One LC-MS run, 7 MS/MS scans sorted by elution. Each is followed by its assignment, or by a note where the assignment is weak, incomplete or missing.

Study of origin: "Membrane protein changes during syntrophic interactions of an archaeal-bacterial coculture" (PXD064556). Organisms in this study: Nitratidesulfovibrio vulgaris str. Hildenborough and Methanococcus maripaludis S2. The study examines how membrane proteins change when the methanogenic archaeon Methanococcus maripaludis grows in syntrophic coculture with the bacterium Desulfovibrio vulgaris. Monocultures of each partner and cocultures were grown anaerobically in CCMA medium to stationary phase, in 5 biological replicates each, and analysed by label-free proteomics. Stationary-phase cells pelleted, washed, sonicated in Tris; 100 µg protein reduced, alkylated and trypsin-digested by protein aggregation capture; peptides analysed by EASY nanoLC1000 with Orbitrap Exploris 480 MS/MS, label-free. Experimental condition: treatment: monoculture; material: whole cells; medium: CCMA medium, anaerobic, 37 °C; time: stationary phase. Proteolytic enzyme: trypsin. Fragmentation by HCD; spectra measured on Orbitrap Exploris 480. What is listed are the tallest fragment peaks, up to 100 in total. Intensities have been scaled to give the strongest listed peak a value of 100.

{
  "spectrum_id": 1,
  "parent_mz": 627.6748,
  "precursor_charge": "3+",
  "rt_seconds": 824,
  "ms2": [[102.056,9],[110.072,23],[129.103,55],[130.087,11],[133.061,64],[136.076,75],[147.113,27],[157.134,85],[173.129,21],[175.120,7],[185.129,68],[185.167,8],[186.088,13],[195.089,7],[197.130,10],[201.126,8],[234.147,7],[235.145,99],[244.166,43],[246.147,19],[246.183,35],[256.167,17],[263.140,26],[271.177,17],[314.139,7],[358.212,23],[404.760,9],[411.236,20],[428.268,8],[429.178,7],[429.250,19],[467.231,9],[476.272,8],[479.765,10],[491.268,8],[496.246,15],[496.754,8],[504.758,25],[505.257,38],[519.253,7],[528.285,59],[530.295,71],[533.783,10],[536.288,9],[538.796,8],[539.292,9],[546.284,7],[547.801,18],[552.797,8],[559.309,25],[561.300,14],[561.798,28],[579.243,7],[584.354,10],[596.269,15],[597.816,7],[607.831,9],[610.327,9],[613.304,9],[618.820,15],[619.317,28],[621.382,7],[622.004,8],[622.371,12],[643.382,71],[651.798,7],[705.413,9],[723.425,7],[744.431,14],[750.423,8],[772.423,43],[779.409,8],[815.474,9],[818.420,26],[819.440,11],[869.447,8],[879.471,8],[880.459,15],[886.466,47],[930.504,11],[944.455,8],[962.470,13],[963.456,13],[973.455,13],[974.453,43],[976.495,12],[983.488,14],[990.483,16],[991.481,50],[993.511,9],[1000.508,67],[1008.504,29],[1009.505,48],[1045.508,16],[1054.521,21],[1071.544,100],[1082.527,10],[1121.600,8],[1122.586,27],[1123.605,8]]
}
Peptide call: no confident match

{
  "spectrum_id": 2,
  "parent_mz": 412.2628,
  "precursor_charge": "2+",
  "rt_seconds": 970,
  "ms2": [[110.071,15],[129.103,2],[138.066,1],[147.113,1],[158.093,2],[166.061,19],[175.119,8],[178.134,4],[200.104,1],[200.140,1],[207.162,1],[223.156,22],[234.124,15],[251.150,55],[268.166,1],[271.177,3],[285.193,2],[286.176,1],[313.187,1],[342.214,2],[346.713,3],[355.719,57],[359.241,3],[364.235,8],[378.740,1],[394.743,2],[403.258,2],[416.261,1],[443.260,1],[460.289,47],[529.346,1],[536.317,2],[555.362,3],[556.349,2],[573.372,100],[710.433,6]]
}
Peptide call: LHITALR (prob. 95%)
PTMs: none | Explained intensity: 86% | Protein: F420-non-reducing hydrogenase subunit alpha (vhuA, Q6LWL5) | Order not fixed by the main ion series: none
Interpreted peaks:
175.12	y1
359.24	y3
460.29	y4
573.37	y5
710.43	y6
355.72	y6^2+
251.15	b2
364.24	b3
536.32	b5
158.09	y1-NH3
271.18	y2-NH3
342.21	y3-NH3
443.26	y4-NH3
555.36	y5-H2O
556.35	y5-NH3
346.71	y6-H2O^2+
223.16	a2
403.26	p-H2O^2+
268.17	internal ITA-H2O
286.18	internal ITA
110.07	Imm-H

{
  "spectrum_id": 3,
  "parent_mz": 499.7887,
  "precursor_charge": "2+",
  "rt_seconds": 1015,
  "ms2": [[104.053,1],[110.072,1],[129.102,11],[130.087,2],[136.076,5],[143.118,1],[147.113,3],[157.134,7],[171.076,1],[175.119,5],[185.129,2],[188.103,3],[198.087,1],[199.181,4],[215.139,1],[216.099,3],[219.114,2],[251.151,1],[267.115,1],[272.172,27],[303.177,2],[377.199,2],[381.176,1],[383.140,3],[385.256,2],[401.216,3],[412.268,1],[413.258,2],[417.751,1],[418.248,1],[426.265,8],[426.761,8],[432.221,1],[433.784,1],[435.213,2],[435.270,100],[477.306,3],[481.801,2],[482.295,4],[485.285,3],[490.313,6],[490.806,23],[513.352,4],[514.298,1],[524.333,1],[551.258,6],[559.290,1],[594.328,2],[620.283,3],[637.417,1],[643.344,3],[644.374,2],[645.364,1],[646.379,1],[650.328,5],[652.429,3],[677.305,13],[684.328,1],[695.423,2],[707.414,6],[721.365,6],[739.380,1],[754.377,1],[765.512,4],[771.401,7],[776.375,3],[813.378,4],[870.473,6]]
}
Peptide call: KYLGNYLK (prob. 90%)
PTMs: none | Explained intensity: 12% | Protein: Glycoside hydrolase, family 57 (MMP1291, Q6LXQ8) | Order not fixed by the main ion series: G4-Y6
Interpreted peaks:
147.11	y1
594.33	y5
707.41	y6
870.47	y7
739.38	b6
129.10	y1-H2O
130.09	y1-NH3
559.29	b5-NH3
721.37	b6-H2O
136.08	Imm-Y
Likely co-fragmented peptide: HLNADVAVGGMEQR (3+), giving y1 175.12, b2 251.15, y2 303.18, y3 432.22, b5 551.26, y5 620.28, b6 650.33, y6 677.31, y7 776.38

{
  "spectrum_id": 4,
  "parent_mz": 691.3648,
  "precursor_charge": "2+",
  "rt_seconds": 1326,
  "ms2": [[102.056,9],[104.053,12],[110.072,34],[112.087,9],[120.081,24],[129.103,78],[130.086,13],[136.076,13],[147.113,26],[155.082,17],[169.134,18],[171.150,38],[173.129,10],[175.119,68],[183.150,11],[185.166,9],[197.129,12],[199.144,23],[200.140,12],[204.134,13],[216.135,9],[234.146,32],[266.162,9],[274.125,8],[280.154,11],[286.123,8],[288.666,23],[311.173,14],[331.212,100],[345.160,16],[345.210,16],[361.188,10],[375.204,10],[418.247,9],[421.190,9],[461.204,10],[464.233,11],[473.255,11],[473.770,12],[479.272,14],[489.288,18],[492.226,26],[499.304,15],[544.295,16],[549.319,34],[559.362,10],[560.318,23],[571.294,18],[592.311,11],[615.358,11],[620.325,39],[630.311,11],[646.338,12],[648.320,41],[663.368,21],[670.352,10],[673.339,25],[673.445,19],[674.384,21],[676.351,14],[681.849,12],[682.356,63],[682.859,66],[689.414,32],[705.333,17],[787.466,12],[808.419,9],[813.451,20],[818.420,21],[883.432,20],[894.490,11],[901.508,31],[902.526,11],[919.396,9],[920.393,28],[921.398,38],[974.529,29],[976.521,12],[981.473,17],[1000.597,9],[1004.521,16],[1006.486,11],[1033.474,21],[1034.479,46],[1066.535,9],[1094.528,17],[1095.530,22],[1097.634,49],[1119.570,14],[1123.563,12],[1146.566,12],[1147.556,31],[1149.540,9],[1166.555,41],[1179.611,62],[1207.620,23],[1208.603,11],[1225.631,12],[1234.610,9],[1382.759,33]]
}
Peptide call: none found

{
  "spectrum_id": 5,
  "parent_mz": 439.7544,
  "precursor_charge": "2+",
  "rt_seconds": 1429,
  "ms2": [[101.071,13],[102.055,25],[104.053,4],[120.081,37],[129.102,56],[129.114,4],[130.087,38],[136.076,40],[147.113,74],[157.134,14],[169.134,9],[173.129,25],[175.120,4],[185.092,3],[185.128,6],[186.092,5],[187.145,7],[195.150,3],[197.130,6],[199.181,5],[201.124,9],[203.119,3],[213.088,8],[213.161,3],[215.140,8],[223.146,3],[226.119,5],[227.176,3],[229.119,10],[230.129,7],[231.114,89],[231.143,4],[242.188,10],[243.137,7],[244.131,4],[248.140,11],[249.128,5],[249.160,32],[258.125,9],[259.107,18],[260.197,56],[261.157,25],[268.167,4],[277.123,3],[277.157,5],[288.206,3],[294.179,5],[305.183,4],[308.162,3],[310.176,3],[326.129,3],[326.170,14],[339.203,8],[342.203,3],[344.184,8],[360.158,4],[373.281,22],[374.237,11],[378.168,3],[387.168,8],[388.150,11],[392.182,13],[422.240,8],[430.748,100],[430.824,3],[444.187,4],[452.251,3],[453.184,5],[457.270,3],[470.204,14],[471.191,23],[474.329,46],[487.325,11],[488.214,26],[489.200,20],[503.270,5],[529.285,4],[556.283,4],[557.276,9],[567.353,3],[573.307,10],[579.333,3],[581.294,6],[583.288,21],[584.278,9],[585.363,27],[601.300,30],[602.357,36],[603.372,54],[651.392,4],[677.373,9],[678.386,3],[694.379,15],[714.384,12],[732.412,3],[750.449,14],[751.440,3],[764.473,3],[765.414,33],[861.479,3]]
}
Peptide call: LYDLINK (prob. 90%) / QFETILK (prob. 10%)
PTMs: none | Explained intensity: 34% | Protein: UDP-N-acetyl-D-mannosamine dehydrogenase (MMP0353, Q6M0B8) | Order not fixed by the main ion series: none
Interpreted peaks under the best match:
147.11	y1
261.16	y2
374.24	y3
487.33	y4
602.36	y5
765.41	y6
277.16	b2
392.18	b3
129.10	y1-H2O
130.09	y1-NH3
244.13	y2-NH3
714.38	b6-H2O
249.16	a2
430.75	p-H2O^2+
342.20	internal DLI
136.08	Imm-Y

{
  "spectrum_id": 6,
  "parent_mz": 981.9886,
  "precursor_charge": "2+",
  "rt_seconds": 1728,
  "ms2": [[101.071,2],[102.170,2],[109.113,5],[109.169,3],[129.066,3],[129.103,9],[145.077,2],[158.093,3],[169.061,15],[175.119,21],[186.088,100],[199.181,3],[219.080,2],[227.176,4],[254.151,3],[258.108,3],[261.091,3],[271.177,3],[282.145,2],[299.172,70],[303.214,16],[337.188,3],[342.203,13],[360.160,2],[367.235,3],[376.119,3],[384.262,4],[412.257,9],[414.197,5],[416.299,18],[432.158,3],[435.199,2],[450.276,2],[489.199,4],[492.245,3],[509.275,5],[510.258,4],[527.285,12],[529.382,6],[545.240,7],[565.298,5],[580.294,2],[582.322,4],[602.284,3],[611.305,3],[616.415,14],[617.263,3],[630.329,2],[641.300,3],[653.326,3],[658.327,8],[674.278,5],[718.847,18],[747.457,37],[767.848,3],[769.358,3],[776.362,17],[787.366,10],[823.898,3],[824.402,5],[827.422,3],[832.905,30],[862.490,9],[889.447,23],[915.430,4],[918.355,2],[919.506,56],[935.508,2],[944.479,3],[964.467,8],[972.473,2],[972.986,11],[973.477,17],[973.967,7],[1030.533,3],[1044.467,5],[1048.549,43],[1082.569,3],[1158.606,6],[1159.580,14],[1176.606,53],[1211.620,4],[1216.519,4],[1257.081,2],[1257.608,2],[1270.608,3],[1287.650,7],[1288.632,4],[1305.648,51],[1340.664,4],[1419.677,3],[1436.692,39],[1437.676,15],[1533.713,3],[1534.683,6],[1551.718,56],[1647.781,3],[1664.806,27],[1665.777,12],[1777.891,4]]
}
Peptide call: unknown

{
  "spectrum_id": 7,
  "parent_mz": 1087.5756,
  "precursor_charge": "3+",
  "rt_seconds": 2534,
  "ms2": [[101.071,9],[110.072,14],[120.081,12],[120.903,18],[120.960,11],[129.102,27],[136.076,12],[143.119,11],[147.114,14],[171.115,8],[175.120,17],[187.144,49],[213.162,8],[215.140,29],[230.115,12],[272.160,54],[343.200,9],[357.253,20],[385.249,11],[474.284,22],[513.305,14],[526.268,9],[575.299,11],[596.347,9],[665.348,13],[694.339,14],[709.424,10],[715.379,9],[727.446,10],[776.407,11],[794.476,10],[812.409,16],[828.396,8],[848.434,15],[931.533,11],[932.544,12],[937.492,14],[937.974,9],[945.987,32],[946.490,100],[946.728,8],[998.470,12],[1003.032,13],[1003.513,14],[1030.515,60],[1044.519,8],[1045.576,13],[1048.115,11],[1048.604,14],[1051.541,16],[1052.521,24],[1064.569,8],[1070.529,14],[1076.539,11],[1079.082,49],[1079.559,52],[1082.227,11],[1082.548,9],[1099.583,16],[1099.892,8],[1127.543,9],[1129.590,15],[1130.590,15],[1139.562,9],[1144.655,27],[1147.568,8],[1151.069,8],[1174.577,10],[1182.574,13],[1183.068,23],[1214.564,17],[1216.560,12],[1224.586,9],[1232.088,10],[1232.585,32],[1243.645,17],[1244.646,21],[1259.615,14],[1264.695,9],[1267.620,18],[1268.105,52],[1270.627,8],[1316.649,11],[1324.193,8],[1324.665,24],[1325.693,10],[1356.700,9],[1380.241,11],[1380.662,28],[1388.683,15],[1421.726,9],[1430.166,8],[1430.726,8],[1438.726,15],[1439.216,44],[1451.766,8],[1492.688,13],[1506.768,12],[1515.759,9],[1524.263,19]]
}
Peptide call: unidentified
Part of the spectrum fits: LGLPVGSGIHNVPSAWDWLR (2+), giving y1 175.12, y3 474.28, b9 794.48, b10 931.53, y8 1030.52, b11 1045.58, b12 1144.66